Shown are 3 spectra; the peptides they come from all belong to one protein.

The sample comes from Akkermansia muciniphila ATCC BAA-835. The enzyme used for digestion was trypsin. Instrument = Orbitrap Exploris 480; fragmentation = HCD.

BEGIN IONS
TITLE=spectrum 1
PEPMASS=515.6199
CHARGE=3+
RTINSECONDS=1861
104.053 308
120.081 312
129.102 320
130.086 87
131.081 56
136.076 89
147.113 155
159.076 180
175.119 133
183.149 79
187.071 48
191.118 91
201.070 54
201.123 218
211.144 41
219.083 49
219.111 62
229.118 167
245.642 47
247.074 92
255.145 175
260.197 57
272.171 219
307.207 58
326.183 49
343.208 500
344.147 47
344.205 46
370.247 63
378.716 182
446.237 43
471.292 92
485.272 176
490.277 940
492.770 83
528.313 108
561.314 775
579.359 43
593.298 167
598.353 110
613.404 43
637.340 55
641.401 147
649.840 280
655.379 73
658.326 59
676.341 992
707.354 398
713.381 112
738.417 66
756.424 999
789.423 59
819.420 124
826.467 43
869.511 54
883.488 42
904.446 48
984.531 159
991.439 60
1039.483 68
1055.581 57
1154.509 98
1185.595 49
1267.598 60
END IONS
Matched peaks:
175.119 y1 +R
272.171 y2 +P
343.208 y3 +A
490.277 y4 +F
245.642 y4 2+
561.314 y5 +A
676.341 y6 +D
789.423 y7 +I
904.446 y8 +D
159.076 b2 +TG
471.292 b5 +IKA
528.313 b6 +G
641.401 b7 +I
756.424 b8 +D
378.716 b8 2+
869.511 b9 +I
984.531 b10 +D
492.770 b10 2+
1055.581 b11 +A
637.340 b13 2+ +FA
255.145 y2-NH3
326.183 y3-NH3
658.326 y6-H2O
738.417 b8-H2O
131.081 a2
613.404 a7
187.071 internal DA
191.118 internal AF-CO
201.123 internal ID-CO
219.111 internal AF
229.118 internal ID
344.147 internal DID
370.247 internal GIKA
120.081 immonium F
Plausible peptides: {"TGIKAGIDIDAFAPR": "99%"}

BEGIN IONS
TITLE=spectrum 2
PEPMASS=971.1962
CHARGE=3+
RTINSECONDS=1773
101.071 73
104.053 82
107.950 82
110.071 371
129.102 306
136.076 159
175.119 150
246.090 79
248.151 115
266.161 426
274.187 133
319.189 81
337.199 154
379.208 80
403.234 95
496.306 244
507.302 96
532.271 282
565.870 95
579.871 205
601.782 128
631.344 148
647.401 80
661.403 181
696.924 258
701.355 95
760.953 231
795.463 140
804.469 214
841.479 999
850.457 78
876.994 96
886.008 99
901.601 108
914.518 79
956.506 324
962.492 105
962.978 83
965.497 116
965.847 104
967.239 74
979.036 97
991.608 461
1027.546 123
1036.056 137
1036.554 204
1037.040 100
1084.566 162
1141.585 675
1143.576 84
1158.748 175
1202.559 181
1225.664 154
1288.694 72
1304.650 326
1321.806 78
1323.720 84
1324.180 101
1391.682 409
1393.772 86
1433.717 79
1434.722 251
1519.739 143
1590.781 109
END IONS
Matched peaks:
175.119 y1 +R
274.187 y2 +V
403.234 y3 +E
532.271 y4 +E
631.344 y5 +V
841.479 y7 +PL
956.506 y8 +D
1084.566 y9 +Q
1141.585 y10 +G
1304.650 y11 +Y
1391.682 y12 +S
1519.739 y13 +Q
1590.781 y14 +A
1323.720 y24 2+
266.161 b2 +HK
337.199 b3 +A
901.601 b8
1158.748 b11 +TGV
579.871 b11 2+
1321.806 b12 +Y
661.403 b12 2+
696.924 b13 2+ +A
760.953 b14 2+ +Q
804.469 b15 2+ +S
886.008 b16 2+ +Y
914.518 b17 2+ +G
1036.056 b19 2+ +QD
248.151 b2-H2O
319.189 b3-H2O
795.463 b15-H2O 2+
876.994 b16-H2O 2+
1027.546 b19-NH3 2+
101.071 immonium Q
110.071 immonium H
136.076 immonium Y
1036.554 b19 2+ isotope
Plausible peptides: {"HKAPIKLITGVYAQSYGQDPLVEEVR": "99%"}

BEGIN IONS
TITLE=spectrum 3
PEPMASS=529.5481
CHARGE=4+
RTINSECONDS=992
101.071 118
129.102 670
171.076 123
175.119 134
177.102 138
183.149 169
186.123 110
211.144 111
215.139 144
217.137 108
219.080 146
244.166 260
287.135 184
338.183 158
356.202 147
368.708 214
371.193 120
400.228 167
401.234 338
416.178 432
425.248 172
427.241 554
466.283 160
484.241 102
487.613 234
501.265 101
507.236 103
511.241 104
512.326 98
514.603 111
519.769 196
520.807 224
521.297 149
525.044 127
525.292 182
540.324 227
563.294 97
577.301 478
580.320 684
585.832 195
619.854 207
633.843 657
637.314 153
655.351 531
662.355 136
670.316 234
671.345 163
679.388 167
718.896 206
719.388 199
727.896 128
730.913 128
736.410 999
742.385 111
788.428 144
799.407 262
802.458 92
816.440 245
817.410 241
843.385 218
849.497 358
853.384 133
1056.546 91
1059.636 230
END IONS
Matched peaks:
175.119 y1 +R
338.183 y2 +Y
580.320 y4 +NK
679.388 y5 +V
736.410 y6 +G
368.708 y6 2+
849.497 y7 +I
425.248 y7 2+
1059.636 y9 +PI
730.913 y13 2+
487.613 y13 3+
788.428 y14 2+ +D
356.202 b3 +RQA
427.241 b4 +A
540.324 b5 +I
655.351 b6 +D
742.385 b7 +S
799.407 b8 +G
1056.546 b10 +KE
577.301 b11 2+ +P
633.843 b12 2+ +I
718.896 b14 2+ +IG
563.294 y4-NH3
719.388 y6-NH3
585.832 y10-H2O 2+
519.769 b10-H2O 2+
816.440 b16-H2O 2+
525.044 p-H2O 4+
525.292 p-NH3 4+
183.149 internal PI-CO
186.123 internal GK
211.144 internal PI
371.193 internal AAID
101.071 immonium Q
Plausible peptides: {"RQAAIDSGKEPIIGVNKYR": "99%"}

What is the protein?
methylmalonyl-CoA mutase (Amuc_1983, B2UNS8).

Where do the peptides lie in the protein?
TGIKAGIDIDAFAPR (260-274), RQAAIDSGKEPIIGVNKYR (444-462), HKAPIKLITGVYAQSYGQDPLVEEVR (545-570).

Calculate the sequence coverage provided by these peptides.
Covered residues: 60/714 (8%).